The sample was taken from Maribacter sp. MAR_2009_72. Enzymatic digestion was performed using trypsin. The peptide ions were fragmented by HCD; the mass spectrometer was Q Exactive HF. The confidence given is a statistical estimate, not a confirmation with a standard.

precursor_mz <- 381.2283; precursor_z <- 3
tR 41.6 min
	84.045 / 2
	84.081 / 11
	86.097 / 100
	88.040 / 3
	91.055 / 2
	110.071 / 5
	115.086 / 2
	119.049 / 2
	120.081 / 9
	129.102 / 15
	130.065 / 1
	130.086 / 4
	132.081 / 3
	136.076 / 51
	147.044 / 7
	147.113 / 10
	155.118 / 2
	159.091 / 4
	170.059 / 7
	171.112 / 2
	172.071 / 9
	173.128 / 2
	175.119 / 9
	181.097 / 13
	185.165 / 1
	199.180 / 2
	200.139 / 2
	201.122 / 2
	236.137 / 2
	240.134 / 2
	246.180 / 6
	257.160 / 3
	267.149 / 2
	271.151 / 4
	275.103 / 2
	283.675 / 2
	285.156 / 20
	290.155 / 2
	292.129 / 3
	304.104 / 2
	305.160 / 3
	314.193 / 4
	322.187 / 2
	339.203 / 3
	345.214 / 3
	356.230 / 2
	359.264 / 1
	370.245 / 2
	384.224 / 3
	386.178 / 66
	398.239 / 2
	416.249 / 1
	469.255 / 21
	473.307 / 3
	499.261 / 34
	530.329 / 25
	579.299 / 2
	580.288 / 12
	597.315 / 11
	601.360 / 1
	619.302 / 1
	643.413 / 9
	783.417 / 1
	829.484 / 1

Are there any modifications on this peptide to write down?
None to report.

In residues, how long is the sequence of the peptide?
10 residues in total.

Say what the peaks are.
84.081 is imm K-NH3, 86.097 is imm L/I, 88.040 is imm D, 129.102 is y1-H2O, 130.086 is y1-NH3, 147.113 is y1, 171.112 is internal IG, 172.071 is internal GN, 246.180 is y2, 271.151 is b2, 285.156 is internal IGN, 359.264 is y3, 384.224 is internal GNLV, 386.178 is b3, 398.239 is internal LIGN, 473.307 is y4, 499.261 is b4, 530.329 is y5, 643.413 is y6, 783.417 is b7

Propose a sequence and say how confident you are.
1) RNDLIGNLVK (99%)

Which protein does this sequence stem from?
LemA protein (SAMN05192540_0514, A0A1H4JQM4, Maribacter dokdonensis), residues 50 to 59 (other genes whose proteins hold it: 2).

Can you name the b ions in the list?
b2, b3, b4 and b7.

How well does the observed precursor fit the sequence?
The calculated value is m/z 381.2278, and the resulting error is +1.4 ppm.